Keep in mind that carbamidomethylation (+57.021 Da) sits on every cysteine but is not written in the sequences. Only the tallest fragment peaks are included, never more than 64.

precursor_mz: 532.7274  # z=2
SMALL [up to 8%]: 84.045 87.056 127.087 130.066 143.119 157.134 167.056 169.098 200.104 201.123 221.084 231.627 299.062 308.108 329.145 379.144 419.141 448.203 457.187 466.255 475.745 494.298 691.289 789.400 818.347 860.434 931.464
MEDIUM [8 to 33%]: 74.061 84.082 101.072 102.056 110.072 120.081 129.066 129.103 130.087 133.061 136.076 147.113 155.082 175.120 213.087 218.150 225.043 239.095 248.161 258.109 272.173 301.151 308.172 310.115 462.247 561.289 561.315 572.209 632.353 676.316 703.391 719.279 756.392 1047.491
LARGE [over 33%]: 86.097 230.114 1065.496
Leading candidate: GAEAQCFAPN
Est. probability: 0.99
PTMs: only the fixed ones | Elemental formula: C44H65N13O16S | Precursor mass error: +0.9 ppm | Backbone bonds with an ion: 6 of 9 | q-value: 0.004 | Peptide ends: one end was not made by the enzyme
Assignments: Imm-E-H2O (84.045), Imm-N (87.056), a2 (101.072), Imm-E (102.056), Imm-F (120.081), b2 (129.066), y1 (133.061), y2-NH3 (213.087), y2 (230.114), b3 (258.109), y3 (301.151), b4 (329.145), internal-CFA (379.144), y6-NH3 (719.279)

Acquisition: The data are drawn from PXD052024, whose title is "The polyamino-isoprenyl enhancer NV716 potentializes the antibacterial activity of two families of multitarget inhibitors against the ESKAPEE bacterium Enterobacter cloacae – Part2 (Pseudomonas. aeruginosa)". The analysed material came from Pseudomonas aeruginosa BWHPSA046. Sample conditions: strain: PAO1; material: total cell lysate; extract: streptavidin enrichment of desthiobiotin-clicked proteins. Enzyme: trypsin. Run on Q Exactive Plus. Where isotope peaks gave a fragment's charge, it was converted to its singly charged m/z.